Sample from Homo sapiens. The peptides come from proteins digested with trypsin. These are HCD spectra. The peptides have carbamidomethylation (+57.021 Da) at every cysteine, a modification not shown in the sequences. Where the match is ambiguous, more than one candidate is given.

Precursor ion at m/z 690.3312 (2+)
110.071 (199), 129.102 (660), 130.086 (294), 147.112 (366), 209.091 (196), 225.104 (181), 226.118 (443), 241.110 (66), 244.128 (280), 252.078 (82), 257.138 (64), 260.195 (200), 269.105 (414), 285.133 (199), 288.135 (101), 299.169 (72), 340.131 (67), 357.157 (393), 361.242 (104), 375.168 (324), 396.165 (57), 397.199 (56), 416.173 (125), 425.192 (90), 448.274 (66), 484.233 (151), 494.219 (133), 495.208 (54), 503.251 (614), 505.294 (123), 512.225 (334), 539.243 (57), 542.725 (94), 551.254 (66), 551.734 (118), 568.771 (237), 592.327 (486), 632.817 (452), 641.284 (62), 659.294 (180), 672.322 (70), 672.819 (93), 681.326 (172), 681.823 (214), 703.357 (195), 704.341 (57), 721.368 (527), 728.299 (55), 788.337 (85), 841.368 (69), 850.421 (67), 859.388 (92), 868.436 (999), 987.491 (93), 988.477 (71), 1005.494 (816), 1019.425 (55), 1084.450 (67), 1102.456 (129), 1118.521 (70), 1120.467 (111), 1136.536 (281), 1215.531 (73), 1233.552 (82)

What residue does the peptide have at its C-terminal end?
Lysine, i.e. K.

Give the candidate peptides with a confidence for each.
#1 DKMHFESGSTLK [0.99]

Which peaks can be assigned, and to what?
110.071: imm. H, 129.102: y1-H2O+, 130.086: y1-NH3+, 147.112: y1+, 226.118: b2-H2O+, 241.110: int MH-CO, 244.128: b2+, 257.138: int HF-CO, 260.195: y2+, 269.105: int MH, 285.133: int HF, 357.157: b3-H2O+, 361.242: y3+, 375.168: b3+, 397.199: int KMH, 416.173: int MHF, 448.274: y4+, 484.233: a4+, 494.219: b4-H2O+, 503.251: y9++, 505.294: y5+, 512.225: b4+, 551.734: b10-H2O++, 568.771: y10++, 592.327: y6+, 632.817: y11++, 641.284: b5-H2O+, 659.294: b5+, 681.326: prec-H2O++, 681.823: prec-NH3++, 703.357: y7-H2O+, 704.341: y7-NH3+, 721.368: y7+, 788.337: b6+, 850.421: y8-H2O+, 868.436: y8+, 987.491: y9-H2O+, 988.477: y9-NH3+, 1005.494: y9+, 1019.425: b9+, 1102.456: b10-H2O+, 1118.521: y10-H2O+, 1120.467: b10+, 1136.536: y10+, 1215.531: b11-H2O+, 1233.552: b11+

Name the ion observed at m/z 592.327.
Identity of m/z 592.327: y6+ - the last 6 residues (SGSTLK), charge 1+.

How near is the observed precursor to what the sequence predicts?
m/z (calc) = 690.3348; error = -5.3 ppm.